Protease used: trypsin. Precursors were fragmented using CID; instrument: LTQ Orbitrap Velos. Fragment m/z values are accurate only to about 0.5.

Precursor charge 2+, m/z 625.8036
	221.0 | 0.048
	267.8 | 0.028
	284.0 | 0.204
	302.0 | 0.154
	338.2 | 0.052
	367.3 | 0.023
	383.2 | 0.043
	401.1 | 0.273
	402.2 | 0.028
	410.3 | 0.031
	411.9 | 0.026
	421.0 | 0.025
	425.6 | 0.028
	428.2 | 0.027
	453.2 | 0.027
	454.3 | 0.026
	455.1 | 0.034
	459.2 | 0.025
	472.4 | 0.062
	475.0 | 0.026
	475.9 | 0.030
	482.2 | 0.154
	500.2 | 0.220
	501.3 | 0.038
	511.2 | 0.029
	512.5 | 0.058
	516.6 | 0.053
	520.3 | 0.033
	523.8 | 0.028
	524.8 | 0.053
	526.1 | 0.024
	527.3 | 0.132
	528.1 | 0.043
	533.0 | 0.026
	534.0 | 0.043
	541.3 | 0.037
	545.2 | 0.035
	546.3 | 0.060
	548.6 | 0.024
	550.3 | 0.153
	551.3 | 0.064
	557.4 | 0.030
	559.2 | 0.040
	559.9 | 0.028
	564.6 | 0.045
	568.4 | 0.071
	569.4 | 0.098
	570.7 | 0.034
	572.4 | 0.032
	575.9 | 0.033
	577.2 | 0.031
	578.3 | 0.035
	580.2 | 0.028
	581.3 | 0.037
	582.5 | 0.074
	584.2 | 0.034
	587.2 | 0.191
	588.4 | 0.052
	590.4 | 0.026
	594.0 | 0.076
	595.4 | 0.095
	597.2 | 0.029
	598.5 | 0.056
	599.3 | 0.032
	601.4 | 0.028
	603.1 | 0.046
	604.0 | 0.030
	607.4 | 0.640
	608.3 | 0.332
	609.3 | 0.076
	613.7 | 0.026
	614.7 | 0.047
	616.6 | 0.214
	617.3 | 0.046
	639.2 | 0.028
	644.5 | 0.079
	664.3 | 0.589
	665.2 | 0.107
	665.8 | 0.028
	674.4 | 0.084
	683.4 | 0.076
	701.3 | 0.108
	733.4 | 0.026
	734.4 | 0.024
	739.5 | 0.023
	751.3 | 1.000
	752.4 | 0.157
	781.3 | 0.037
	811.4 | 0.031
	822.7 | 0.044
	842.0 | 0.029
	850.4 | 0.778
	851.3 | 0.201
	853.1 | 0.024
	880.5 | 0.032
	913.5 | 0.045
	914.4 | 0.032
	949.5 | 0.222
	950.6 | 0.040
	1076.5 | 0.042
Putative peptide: DSVVVSGGPDYR 99%
Mods: none; Chemical formula: C53H83N15O20; Mass error: -1.0 ppm; Matched intensity: 70%; Cleavages seen: 9 of 11; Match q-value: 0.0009; Stretches of unproven order: D1-V3
Assigned peaks: 338.2 -> y2, 453.2 -> y3, 550.3 -> y4, 607.4 -> y5, 664.3 -> y6, 751.3 -> y7, 850.4 -> y8, 949.5 -> y9, 302.0 -> b3, 401.1 -> b4, 500.2 -> b5, 587.2 -> b6, 701.3 -> b8, 913.5 -> b10, 1076.5 -> b11, 733.4 -> y7-H2O, 284.0 -> b3-H2O, 383.2 -> b4-H2O, 482.2 -> b5-H2O, 569.4 -> b6-H2O, 683.4 -> b8-H2O, 616.6 -> precursor-H2O²⁺, 402.2 -> b4+i, 501.3 -> b5+i, 551.3 -> y4+i, 588.4 -> b6+i, 608.3 -> y5+i, 665.2 -> y6+i, 752.4 -> y7+i, 851.3 -> y8+i, 914.4 -> b10+i, 950.6 -> y9+i